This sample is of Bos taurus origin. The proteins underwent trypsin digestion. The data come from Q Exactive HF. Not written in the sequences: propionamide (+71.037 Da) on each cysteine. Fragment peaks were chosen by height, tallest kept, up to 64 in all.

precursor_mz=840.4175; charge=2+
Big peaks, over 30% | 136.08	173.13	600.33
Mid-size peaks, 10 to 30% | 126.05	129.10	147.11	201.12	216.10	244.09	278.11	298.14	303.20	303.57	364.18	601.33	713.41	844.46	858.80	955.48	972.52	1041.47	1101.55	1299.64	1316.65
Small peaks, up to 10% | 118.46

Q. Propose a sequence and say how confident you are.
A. SLYNTEQMLPAEGVK
Assignment confidence: very high, 99%

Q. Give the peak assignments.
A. 600.33 y6, 136.08 immonium Y, 173.13 a2, 844.46 y8, 303.20 y3, 278.11 internal YN, 972.52 y9, 713.41 y7, 201.12 b2, 955.48 y9-NH3, 129.10 y1-H2O, 1316.65 y12, 1101.55 y10, 364.18 b3, 147.11 y1, 216.10 internal NT, 1299.64 y12-NH3, 298.14 internal PAE

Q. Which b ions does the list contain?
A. b2 and b3.